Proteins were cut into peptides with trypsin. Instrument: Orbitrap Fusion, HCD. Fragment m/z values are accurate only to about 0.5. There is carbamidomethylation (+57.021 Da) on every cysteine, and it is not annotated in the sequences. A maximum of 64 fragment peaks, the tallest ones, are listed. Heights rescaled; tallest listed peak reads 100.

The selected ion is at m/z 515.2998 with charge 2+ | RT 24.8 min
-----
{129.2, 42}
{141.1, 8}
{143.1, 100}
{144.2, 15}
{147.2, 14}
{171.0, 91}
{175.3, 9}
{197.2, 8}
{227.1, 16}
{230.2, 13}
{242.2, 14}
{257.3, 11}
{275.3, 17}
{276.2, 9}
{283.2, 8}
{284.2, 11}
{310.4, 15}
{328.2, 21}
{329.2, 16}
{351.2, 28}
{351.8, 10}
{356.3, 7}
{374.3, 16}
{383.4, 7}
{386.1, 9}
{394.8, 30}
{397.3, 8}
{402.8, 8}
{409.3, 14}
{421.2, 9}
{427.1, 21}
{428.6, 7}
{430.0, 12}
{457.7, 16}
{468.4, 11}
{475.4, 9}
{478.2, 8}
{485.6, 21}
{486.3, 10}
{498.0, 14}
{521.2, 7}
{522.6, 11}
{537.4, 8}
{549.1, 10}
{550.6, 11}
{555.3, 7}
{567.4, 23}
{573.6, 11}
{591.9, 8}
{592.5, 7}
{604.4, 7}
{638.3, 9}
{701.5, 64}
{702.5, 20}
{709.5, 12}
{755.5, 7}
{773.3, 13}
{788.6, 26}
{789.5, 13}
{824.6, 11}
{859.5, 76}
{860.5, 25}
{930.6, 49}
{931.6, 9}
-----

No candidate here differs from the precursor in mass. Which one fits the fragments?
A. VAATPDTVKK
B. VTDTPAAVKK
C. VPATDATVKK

A; VAATPDTVKK. Number of matched b and y ions: 13 for A, 5 for B and 8 for C.

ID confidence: 99%
Matched peaks: 129.2 = y1-H2O | 143.1 = a2 | 147.2 = y1 | 171.0 = b2 | 242.2 = b3 | 257.3 = y2-H2O | 275.3 = y2 | 356.3 = y3-H2O | 374.3 = y3 | 394.8 = y7 2+ | 475.4 = y4 | 537.4 = b6-H2O | 555.3 = b6 | 638.3 = b7-H2O | 755.5 = b8 | 788.6 = y7 | 789.5 = y7 M+1 | 859.5 = y8 | 860.5 = y8 M+1 | 930.6 = y9 | 931.6 = y9 M+1